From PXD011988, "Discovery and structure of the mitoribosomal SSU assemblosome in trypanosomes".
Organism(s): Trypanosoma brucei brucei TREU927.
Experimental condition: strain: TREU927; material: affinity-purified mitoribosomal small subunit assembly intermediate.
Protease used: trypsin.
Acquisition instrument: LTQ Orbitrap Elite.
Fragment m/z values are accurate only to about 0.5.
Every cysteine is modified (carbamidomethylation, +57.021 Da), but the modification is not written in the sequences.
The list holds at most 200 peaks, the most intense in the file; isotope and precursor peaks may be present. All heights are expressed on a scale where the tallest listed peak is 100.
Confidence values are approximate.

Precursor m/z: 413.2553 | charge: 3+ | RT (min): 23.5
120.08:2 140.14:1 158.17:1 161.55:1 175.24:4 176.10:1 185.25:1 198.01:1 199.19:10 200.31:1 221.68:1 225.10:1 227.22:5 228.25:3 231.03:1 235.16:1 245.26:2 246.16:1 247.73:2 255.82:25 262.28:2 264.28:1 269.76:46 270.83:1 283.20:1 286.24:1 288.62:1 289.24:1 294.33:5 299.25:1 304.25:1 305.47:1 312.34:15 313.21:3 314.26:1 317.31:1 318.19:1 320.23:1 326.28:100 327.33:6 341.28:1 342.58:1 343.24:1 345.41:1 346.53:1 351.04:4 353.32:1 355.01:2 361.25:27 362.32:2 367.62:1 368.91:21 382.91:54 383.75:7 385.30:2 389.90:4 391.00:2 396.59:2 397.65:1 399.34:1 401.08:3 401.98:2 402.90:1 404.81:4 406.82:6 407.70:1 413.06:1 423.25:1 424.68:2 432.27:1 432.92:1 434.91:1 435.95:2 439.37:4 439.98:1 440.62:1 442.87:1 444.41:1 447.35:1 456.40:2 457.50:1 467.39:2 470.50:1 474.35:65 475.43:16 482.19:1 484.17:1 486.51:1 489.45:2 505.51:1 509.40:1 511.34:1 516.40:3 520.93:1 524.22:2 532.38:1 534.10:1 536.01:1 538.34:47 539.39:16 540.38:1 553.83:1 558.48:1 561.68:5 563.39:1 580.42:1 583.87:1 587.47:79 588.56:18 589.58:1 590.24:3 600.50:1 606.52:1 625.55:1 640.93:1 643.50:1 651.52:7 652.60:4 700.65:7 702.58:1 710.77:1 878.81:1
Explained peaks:
- 326.28: b5++
- 587.47: y5
- 474.35: y4
- 382.91: b6++
- 538.34: b4
- 269.76: b4++
- 361.25: y3
- 255.82: b6+++
- 588.56: y5 M+1
- 539.39: b4 M+1
- 475.43: y4 M+1
- 312.34: y8+++
- 700.65: y6
- 651.52: b5
- 294.33: y5++
- 439.37: b7++
- 175.24: y1
- 351.04: y6++
- 362.32: y3 M+1
Putative IDs: {"RFPHIILVSR": "confident"}
Elemental formula: C58H96N18O12; Calculated mass: 1236.7455 Da; Precursor error: -1.2 ppm; Share of listed intensity explained: 76%; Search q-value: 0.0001; Precursor neutral mass: 1236.744 Da